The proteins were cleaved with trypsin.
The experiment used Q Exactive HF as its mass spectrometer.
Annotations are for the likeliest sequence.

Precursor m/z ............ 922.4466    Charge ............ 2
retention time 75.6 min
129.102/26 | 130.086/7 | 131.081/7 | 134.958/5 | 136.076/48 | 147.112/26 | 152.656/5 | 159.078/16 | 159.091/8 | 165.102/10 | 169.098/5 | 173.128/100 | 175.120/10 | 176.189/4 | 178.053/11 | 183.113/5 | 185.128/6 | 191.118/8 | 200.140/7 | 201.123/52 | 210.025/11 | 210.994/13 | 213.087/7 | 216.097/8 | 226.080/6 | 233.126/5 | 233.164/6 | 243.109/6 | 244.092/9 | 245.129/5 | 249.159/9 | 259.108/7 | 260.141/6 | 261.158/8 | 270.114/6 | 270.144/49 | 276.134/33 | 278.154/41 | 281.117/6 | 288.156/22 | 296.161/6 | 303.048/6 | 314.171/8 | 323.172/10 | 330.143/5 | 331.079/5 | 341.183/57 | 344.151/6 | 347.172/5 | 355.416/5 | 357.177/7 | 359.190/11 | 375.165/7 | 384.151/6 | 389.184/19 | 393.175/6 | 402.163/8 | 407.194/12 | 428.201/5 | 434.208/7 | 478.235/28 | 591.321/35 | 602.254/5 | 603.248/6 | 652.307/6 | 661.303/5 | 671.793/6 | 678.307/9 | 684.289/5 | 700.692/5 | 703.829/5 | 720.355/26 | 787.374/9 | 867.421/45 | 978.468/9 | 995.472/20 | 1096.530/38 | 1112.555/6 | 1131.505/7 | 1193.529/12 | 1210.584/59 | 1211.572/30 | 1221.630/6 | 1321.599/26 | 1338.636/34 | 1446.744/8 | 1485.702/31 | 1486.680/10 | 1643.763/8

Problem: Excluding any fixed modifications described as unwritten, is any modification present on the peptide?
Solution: No, none to report.

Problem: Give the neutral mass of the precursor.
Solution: The value is 1842.879 Da, the product of (m/z − 1.00728) and 2.

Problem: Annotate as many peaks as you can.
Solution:
* 129.102 = y1-H2O
* 130.086 = y1-NH3
* 131.081 = internal SA-CO
* 147.112 = y1
* 159.078 = internal SA
* 173.128 = a2
* 183.113 = b2-H2O
* 185.128 = internal LA
* 201.123 = b2
* 216.097 = internal NT
* 243.109 = internal QN
* 260.141 = y2-H2O
* 270.144 = b3-H2O
* 276.134 = internal FQ
* 278.154 = y2
* 288.156 = b3
* 296.161 = internal ELA-H2O
* 314.171 = internal ELA
* 341.183 = b4-H2O
* 347.172 = internal AFQ
* 359.190 = b4
* 389.184 = y3-H2O
* 407.194 = y3
* 478.235 = y4
* 591.321 = y5
* 661.303 = y11-NH3(2+)
* 720.355 = y6
* 867.421 = y7
* 978.468 = y8-NH3
* 995.472 = y8
* 1096.530 = y9
* 1193.529 = y10-NH3
* 1210.584 = y10
* 1321.599 = y11-NH3
* 1338.636 = y11
* 1485.702 = y12
* 1643.763 = y14

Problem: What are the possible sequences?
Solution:
* SISAFQNTQFELAEMK (99%)

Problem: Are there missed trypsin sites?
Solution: None present.